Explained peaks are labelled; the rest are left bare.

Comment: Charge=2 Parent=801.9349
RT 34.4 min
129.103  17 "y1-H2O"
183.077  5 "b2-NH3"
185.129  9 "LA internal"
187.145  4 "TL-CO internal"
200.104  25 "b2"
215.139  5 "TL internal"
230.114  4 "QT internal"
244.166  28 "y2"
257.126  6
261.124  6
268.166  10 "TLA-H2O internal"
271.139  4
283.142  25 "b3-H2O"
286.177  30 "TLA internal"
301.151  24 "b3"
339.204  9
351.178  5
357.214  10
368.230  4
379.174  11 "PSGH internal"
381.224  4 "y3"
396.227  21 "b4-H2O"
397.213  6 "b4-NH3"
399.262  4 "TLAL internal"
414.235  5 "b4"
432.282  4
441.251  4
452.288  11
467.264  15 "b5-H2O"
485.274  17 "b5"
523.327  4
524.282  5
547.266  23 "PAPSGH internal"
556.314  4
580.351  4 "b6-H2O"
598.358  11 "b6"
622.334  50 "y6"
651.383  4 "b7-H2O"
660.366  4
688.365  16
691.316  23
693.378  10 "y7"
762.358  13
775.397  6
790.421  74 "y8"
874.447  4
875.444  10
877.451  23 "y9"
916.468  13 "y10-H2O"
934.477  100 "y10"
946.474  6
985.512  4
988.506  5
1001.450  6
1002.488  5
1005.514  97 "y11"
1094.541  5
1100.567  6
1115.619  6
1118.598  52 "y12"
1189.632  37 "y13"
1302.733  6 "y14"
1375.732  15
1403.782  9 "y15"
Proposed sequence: AQTLALAGSPAPSGHPK (0.99)
PTMs: none
Precursor error: +1.7 ppm
Cleavages seen: 12 of 16
Source protein: Opioid growth factor receptor (OGFR, Q9NZT2)
Organism: Homo sapiens
Observed mass: 1601.855 Da
Residues the ladder does not order: A1-Q2, P12-G14, P16-K17

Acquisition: Source species: Homo sapiens. Note that fragmentation was by HCD.